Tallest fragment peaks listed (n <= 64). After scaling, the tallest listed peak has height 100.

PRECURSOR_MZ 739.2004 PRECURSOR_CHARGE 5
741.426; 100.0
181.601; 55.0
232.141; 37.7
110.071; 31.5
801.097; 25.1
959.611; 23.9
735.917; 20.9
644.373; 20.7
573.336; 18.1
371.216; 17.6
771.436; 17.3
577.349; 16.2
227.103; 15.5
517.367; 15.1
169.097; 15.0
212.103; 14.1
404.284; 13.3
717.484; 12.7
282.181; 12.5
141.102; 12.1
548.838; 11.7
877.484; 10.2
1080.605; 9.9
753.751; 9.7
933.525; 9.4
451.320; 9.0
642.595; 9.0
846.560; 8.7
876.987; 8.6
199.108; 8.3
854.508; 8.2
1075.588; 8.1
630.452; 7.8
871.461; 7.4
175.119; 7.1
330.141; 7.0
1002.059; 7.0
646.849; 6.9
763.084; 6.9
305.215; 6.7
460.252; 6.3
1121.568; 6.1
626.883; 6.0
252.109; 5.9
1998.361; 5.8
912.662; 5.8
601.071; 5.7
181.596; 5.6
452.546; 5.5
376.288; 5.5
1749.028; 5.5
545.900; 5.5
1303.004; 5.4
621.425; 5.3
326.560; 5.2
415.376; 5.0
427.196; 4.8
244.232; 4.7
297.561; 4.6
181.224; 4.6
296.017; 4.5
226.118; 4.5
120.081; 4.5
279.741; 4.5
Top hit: (+304.21)-VLLSLEHGVW(+31.99)APNLHFHNPNPEIPALLDGR
Estimated confidence: highly likely, 90%
Other possibilities: -
Chemical formula: C163[13C]7H260N44[15N]2O46
Calculated mass: 3690.9595 Da
Backbone bonds with an ion: 24 of 29
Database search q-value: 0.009
Protein: Fatty acid synthase (Fasn, P19096)
Residues: 344-373
Species: Mus musculus
Observed mass: 3690.966 Da
Stretches of unproven order: L5-E6, P12-N13, P19-N20, P21-E22, L27-D28
Fragment assignments:
110.071	immonium H
120.081	immonium F
141.102	internal-AP-CO
169.097	internal-AP
175.119	y1
199.108	internal-PE-CO
212.103	internal-PN
227.103	internal-PE
232.141	y2
252.109	internal-HN
282.181	internal-IPA
305.215	intact tag
330.141	y3-NH3
371.216	y7++
376.288	a1
404.284	b1
460.252	y4
517.367	b2
548.838	b7++
573.336	y5
577.349	b8++
626.883	b9++
630.452	b3
644.373	y6
717.484	b4
735.917	b10++
741.426	y7
763.084	b17+++
771.436	b11++
801.097	b18+++
854.508	y8
871.461	b20+++
876.987	b13++
877.484	b13++ 13C
933.525	b14++
959.611	b6
1002.059	b15++
1075.588	b16++
1080.605	y10

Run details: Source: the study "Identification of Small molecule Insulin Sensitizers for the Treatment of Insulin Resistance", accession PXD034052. The sample was taken from Mus musculus. The protease here was trypsin. Instrument = Orbitrap Eclipse; fragmentation = HCD.